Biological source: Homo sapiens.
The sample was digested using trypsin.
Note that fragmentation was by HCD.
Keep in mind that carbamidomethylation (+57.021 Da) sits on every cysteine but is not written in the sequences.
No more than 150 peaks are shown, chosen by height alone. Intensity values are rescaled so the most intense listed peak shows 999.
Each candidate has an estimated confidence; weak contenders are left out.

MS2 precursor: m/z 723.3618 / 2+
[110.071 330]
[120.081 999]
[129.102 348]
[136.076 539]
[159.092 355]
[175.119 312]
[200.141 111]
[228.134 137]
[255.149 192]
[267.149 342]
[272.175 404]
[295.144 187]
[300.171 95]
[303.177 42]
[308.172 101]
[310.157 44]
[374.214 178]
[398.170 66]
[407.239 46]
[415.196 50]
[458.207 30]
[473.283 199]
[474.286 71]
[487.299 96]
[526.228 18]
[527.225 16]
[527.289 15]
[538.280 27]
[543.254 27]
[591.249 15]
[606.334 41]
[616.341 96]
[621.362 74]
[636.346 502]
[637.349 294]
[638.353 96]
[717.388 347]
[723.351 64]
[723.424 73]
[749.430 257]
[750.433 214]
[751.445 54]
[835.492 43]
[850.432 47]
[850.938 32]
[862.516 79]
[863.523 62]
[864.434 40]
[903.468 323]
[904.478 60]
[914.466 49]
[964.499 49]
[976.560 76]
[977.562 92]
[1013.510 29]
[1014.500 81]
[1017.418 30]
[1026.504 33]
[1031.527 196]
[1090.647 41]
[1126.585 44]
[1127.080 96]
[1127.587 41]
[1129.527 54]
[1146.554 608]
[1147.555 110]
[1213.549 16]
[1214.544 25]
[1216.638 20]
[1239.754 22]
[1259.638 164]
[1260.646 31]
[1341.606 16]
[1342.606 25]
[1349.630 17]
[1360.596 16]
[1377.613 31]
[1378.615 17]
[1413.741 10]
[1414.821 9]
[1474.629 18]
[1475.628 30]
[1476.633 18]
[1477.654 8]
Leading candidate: WLDQWTELAQR - 0.99
Modified residues: none
Precursor error: -0.6 ppm
Intensity explained: 36%
Backbone bonds with an ion: 10 of 10
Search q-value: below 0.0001
Protein: Neurofibromin (NF1, P21359)
Organism: Homo sapiens
Precursor neutral mass: 1444.709 Da
Residues the ladder does not order: none
Peak labels:
159.092: W immonium
175.119: y1
272.175: a2
300.171: b2
303.177: y2
374.214: y3
415.196: b3
487.299: y4
526.228: b4-NH3
543.254: b4
616.341: y5
717.388: y6
903.468: y7
904.478: y7 M+1
1013.510: y8-H2O
1014.500: y8-NH3
1031.527: y8
1129.527: y9-NH3
1146.554: y9
1147.555: y9 M+1
1259.638: y10
1260.646: y10 M+1